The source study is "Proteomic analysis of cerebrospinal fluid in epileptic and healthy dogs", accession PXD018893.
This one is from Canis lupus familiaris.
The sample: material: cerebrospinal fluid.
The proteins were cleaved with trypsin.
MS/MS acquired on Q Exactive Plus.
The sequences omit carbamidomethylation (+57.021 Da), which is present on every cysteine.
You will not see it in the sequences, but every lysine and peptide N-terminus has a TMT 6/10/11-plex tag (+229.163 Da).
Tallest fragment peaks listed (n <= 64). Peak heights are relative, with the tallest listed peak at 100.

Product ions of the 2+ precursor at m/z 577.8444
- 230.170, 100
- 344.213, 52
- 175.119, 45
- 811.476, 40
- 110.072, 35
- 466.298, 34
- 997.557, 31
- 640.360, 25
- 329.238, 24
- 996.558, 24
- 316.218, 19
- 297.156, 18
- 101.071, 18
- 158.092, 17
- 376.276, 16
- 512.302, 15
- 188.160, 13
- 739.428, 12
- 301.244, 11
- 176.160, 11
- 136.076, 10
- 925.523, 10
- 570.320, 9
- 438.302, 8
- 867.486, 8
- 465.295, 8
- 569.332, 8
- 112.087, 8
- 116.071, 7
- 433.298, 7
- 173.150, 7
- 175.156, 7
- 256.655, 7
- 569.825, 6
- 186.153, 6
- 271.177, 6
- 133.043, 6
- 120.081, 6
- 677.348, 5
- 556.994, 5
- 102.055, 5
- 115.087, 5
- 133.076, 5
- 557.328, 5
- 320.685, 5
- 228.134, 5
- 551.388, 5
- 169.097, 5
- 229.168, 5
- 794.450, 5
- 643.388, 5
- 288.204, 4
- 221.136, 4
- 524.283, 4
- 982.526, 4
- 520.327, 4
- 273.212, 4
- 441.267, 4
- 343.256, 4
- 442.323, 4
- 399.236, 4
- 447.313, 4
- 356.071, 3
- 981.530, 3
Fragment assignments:
imm. Q 101.071
imm. R-NH3 112.087
y1-NH3 158.092
y1 175.119
cleaved tag 230.170
y2-NH3 271.177
y2 288.204
PAQ internal 297.156
a1 316.218
b1 344.213
y3-NH3 399.236
b2 441.267
b3 512.302
PAQVQ internal 524.283
parent-NH3(2+) 569.332
b4 640.360
y5 643.388
b5 739.428
y7-NH3 794.450
y7 811.476
b6 867.486
Proposed sequence: NPAQVQLR
P(correct): 99%
Close rivals: none close
PTMs: only the fixed ones
Chemical formula: C47[13C]4H88N15[15N]O14
Calculated mass: 1153.6770 Da
Error: -2.4 ppm
From protein: Clusterin (CLU, P25473)
Species: Canis lupus
Peptide ends: one end was not made by the enzyme
Order taken from the database: none